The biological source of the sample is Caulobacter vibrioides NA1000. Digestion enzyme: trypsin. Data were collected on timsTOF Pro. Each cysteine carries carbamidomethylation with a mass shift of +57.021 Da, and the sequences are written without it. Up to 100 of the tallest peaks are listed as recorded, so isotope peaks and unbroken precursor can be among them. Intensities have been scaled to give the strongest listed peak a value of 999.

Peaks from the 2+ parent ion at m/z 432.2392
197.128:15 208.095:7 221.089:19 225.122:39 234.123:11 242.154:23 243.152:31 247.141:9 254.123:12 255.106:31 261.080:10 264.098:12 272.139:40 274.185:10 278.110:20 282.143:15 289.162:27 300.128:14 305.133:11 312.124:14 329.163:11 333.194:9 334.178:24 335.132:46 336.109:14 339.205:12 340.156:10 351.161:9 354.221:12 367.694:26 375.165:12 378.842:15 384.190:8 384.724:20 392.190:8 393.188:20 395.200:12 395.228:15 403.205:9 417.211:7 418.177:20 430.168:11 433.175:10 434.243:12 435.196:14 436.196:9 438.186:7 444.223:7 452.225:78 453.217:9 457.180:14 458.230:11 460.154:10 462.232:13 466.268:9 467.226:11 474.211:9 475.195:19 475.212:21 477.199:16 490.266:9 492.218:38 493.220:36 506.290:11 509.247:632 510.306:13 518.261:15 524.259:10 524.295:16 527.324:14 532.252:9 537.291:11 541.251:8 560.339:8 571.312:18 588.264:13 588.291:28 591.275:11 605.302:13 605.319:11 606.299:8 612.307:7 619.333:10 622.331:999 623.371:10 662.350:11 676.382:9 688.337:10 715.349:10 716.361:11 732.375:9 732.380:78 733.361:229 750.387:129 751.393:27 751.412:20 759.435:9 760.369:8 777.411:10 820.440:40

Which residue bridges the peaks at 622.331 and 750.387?
gap=128.056; residue=glutamine (Q); residue mass=128.059

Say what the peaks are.
225.12 [b2-NH3]; 272.14 [y2-NH3]; 289.16 [y2]; 334.18 [int(IGY)]; 335.13 [int(GYN)]; 395.23 [b4-NH3]; 435.20 [y3-NH3]; 436.20 [y3-NH3 13C]; 452.23 [y3]; 462.23 [int(QIGY)]; 492.22 [y4-NH3]; 509.25 [y4]; 605.30 [y5-NH3]; 622.33 [y5]; 733.36 [y6-NH3]; 750.39 [y6]; 751.39 [y6 13C]

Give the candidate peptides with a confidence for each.
  LQIGYNR: near certain, 99%

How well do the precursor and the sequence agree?
From the calculated m/z, 432.2403, an error of -2.6 ppm follows.

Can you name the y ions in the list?
y2, y3, y4, y5 and y6.

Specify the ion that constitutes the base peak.
Identity of m/z 622.331: y5 - the last 5 residues (IGYNR), charge 1+.